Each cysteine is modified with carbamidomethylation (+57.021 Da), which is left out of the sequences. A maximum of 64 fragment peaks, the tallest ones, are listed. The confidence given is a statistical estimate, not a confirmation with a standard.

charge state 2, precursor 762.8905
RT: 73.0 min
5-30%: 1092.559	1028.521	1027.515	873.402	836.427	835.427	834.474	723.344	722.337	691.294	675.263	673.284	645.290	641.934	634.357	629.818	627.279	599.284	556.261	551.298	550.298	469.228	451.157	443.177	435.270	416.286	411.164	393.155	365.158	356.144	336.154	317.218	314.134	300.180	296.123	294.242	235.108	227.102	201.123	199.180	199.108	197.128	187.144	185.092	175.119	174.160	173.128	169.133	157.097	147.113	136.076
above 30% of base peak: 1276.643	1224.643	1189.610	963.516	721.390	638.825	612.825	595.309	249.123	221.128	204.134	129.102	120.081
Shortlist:
- TFSPEEISSMVLGK [90%]
Monoisotopic mass: 1523.7541 Da
Precursor error: +8.1 ppm
Cleavages seen: 11 of 13
Protein match: Endoplasmic reticulum chaperone BIP (KAR2, A0A1D8PG96)
Taxon: Candida albicans
Measured neutral mass: 1523.766 Da
Identified fragments: 120.081 [immonium F] | 129.102 [y1-H2O] | 147.113 [y1] | 157.097 [internal SP-CO] | 173.128 [internal IS-CO] | 185.092 [internal SP] | 199.108 [internal PE-CO] | 201.123 [internal IS] | 204.134 [y2] | 221.128 [a2] | 227.102 [internal PE] | 235.108 [internal FS] | 249.123 [b2] | 296.123 [internal SPE-H2O] | 314.134 [internal SPE] | 317.218 [y3] | 336.154 [b3] | 356.144 [internal PEE] | 416.286 [y4] | 443.177 [internal SPEE] | 469.228 [internal PEEI] | 556.261 [internal PEEIS] | 595.309 [y11 2+] | 629.818 [y12-H2O 2+] | 634.357 [y6] | 638.825 [y12 2+] | 673.284 [b6-H2O] | 691.294 [b6] | 721.390 [y7] | 834.474 [y8] | 873.402 [b8-H2O] | 963.516 [y9] | 1092.559 [y10] | 1189.610 [y11] | 1276.643 [y12]

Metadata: Sample: Candida albicans. Proteomic identification of proteins carried by extracellular vesicles isolated from 48-h biofilms of Candida albicans, used to study the vesicles' roles in caspofungin tolerance, biofilm detachment and proteolytic activity. The deposited run covers vesicles from strain SC5314. Sample conditions: strain: SC5314; material: biofilm-derived extracellular vesicles; medium: RPMI 1640 with HEPES; time: 48 h biofilm growth. Cleaved with trypsin. Instrument | Q Exactive HF.